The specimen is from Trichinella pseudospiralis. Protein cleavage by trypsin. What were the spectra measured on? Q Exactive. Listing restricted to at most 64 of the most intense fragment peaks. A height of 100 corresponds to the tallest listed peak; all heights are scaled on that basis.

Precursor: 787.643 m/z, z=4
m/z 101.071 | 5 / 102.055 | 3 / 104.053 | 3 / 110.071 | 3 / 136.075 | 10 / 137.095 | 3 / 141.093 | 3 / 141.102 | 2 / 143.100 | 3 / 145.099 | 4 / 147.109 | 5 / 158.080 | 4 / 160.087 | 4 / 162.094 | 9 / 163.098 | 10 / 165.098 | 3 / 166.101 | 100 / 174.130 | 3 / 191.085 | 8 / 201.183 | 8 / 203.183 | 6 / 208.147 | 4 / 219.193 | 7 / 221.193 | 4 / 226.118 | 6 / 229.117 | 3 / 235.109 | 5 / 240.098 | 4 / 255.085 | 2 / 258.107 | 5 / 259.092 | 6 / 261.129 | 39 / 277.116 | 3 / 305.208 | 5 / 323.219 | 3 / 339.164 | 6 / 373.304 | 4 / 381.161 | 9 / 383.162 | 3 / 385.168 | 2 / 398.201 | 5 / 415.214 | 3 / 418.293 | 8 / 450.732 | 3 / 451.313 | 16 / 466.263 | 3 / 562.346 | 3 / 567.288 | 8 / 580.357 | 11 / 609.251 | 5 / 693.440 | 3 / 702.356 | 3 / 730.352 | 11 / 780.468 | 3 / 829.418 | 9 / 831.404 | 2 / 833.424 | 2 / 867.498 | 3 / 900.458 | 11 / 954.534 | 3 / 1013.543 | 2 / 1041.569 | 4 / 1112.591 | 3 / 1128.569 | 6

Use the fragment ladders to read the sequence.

The precursor at m/z 787.643 with charge 4+ has a neutral mass of 3146.543 Da.

y series read C-terminus first; origin at water plus a proton (19.018):
y1 451.313: +432.295 = K(+304.21)
y2 580.357: +129.044 = E
y3 693.440: +113.083 = L/I
y4 780.468: +87.028 = S
y5 867.498: +87.030 = S
y6 954.534: +87.036 = S
y7 1041.569: +87.035 = S
y8 1112.591: +71.022 = A
Beyond the last y ion, up to the whole peptide (MH+): 2034.96 = an unresolved gap

The b ladder begins at 1.007 (a proton) and is read from the N-terminus:
b1 418.293: +417.286 = L/I with the terminal +304.21
b2 567.288: +148.995 = C(+45.99)
b3 730.352: +163.064 = Y
b4 829.418: +99.066 = V
b5 900.458: +71.040 = A
b6 1013.543: +113.085 = L/I
b7 1128.569: +115.026 = D

From b 1128.569, y 1112.591 and the neutral mass: 907.40 = an unresolved gap

Reading, N- to C-terminus: (itraq8)-LC(mmts)YVALD[907.40 Da]ASSSSLEK(itraq8) (unresolved stretches are given as masses). Mass does not tell L from I, so L stands for either.

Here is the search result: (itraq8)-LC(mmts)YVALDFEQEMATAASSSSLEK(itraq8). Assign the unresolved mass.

- FEQEMATA: calculated 907.375, observed 907.40
Its calculated mass is 3146.544 Da, and the precursor gives 3146.543.

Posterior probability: 99%
Labelled peaks: {"y1": 451.313, "b3": 730.352, "y2": 580.357, "b5": 900.458, "Y immonium": 136.075, "b4": 829.418, "b2": 567.288, "b1": 418.293, "b7": 1128.569, "Q immonium": 101.071, "intact tag": 305.208, "y7": 1041.569, "y6": 954.534, "y5": 867.498, "E immonium": 102.055, "y3": 693.440, "a3": 702.356, "y8": 1112.591, "M immonium": 104.053, "y2-H2O": 562.346, "y4": 780.468, "b6": 1013.543}